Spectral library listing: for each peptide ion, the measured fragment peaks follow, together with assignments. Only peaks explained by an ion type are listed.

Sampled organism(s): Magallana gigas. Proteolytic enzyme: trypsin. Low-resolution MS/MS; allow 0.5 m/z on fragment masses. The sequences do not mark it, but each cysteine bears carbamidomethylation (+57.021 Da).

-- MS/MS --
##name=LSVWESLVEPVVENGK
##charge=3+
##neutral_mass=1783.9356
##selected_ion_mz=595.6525
m/z	Relative	Annotation
371.88	98	y7²⁺
436.42	15	y8²⁺
447.22	19	y4
457.93	24	b8²⁺
522.46	26	b9²⁺
542.45	11	y10²⁺
546.31	19	y5
586.21	39	y11²⁺
615.34	9	b5
620.32	8	b11²⁺
645.47	12	y6
650.35	14	y12²⁺
670.06	9	b12²⁺
702.38	7	b6
734.43	18	b13²⁺ or y13-H2O²⁺
742.41	100	y7
797.46	7	b7-H2O
815.42	22	b7
816.46	7	b7+i
836.63	9	y15²⁺
871.44	14	y8
896.46	8	b8-H2O
914.47	18	b8
1025.50	14	b9-H2O
1043.53	26	b9
1044.51	8	b9+i
ID confidence: very high

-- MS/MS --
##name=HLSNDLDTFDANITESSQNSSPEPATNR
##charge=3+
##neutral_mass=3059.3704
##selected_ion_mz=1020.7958
m/z	Relative	Annotation
540.25	13	y5-H2O
558.21	64	y5
559.24	10	y5+i
644.31	8	y12²⁺
728.97	12	b13²⁺
779.20	13	b14²⁺
784.34	100	y7
785.41	22	y7+i
802.76	8	y15²⁺
843.97	8	b15²⁺
871.35	33	y8
872.27	18	y8+i
887.35	6	b16²⁺
930.85	7	b17²⁺
958.41	31	y9
994.76	24	b18²⁺
1000.45	20	y19-H2O²⁺
1052.00	15	b19²⁺
1072.47	28	y10
1086.54	23	b20-H2O²⁺
1095.65	40	b20²⁺
1130.09	39	b21-H2O²⁺
1139.09	40	b21²⁺
1158.57	8	b10
1243.16	25	b23-H2O²⁺
1251.92	60	b23²⁺
1287.58	11	y12
1335.96	9	b25²⁺
1343.68	8	b12
1374.65	9	y13
1386.80	14	b26²⁺
1434.65	14	b27-H2O²⁺
1443.67	10	b27²⁺
1456.60	26	b13
1457.62	8	b13+i
1686.65	11	b15
ID confidence: very high